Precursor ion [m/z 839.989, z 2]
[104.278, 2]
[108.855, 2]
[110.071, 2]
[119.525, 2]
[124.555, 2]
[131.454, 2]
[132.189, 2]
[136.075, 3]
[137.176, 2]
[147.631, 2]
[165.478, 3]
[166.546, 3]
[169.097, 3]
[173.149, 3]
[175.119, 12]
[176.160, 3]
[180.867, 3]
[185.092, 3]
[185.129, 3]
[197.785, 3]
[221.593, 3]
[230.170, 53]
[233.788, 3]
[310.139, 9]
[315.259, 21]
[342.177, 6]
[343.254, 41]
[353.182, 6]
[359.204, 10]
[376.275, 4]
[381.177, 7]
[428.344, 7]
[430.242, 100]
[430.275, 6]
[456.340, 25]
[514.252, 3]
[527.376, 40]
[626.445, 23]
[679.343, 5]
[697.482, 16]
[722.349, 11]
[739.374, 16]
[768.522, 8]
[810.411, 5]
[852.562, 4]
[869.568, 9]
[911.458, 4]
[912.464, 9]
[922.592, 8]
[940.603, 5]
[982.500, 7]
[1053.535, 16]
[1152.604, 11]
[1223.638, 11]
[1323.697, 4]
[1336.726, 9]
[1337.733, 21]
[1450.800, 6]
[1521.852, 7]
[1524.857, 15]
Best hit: [TMT6plex]-LLAVAATAPPDAPSR
Estimated probability: 99%
Mods: a TMT 6/10/11-plex tag on the N-terminus
Chemical formula: C72[13C]4H128N19[15N]O22
Share of listed intensity explained: 79%
Bond coverage: 11 of 14
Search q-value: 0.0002
Residues whose order the peaks leave open: P9-D11, P13-S14
Peaks accounted for: internal AP at 169.097 | y1 at 175.119 | internal PS at 185.092 | internal LA at 185.129 | intact tag at 230.170 | internal PPD at 310.139 | a1 at 315.259 | y3-NH3 at 342.177 | b1 at 343.254 | y3 at 359.204 | internal APPD at 381.177 | a2 at 428.344 | y4 at 430.242 | b2 at 456.340 | b3 at 527.376 | b4 at 626.445 | b5 at 697.482 | y7-NH3 at 722.349 | y7 at 739.374 | b6 at 768.522 | y8 at 810.411 | b7 at 869.568 | y9 at 911.458 | b8-H2O at 922.592 | b8 at 940.603 | y10 at 982.500 | y11 at 1053.535 | y12 at 1152.604 | y13 at 1223.638 | y14 at 1336.726

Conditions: Sample origin: Canis lupus familiaris. Conditions of this sample: strain: MDCK-II. Digested with trypsin. Spectra from Orbitrap Fusion Lumos.